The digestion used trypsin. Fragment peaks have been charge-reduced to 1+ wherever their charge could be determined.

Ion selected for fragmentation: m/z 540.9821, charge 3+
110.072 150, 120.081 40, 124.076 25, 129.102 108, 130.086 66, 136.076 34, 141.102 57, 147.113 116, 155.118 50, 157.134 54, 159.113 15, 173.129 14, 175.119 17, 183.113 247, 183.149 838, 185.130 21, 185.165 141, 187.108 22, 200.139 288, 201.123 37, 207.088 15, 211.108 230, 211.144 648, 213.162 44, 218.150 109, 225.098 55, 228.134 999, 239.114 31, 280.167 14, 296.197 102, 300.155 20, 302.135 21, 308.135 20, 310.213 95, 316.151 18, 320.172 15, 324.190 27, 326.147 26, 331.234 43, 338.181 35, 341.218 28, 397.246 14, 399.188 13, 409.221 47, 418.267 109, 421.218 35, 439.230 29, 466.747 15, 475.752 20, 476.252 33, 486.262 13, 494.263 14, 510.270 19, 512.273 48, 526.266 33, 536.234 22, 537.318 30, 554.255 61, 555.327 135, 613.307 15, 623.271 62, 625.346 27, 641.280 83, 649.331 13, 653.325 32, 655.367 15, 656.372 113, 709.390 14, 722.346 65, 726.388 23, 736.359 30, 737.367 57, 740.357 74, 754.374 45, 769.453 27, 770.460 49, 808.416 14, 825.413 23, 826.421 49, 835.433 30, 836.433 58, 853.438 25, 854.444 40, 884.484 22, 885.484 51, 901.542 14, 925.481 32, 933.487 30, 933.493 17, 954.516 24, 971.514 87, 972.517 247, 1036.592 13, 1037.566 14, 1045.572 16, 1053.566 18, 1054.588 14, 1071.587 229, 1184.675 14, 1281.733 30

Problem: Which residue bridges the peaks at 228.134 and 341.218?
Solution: The spacing comes out at 113.084. That corresponds to leucine or isoleucine (L/I), residue mass 113.084.

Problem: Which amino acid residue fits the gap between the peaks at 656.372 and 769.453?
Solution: The interval measures 113.081 and matches leucine or isoleucine (L/I), residue mass 113.084.

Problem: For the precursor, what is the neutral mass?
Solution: Taking the proton mass 1.00728 off the m/z and then multiplying by 3 gives 1619.924 Da.

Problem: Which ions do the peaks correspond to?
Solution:
110.072	immonium H
129.102	y1-H2O
130.086	y1-NH3
147.113	y1
200.139	a2
201.123	y2-NH3
211.108	b2-NH3
218.150	y2
228.134	b2
302.135	internal VSD
308.135	internal THS-H2O
310.213	internal PLV
316.151	internal SDL
320.172	internal HSI-H2O
324.190	b3-NH3
326.147	internal THS
331.234	y3
338.181	internal HSI
341.218	b3
397.246	internal PLVS
409.221	internal HSIA
418.267	y4
439.230	internal LTHS
486.262	y9²⁺
512.273	internal PLVSD
537.318	y5-H2O
555.327	y5
656.372	y6
769.453	y7
884.484	y8
971.514	y9
1053.566	y10-NH3

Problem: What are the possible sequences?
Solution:
* INIPLVSDLTHSIAK - 99%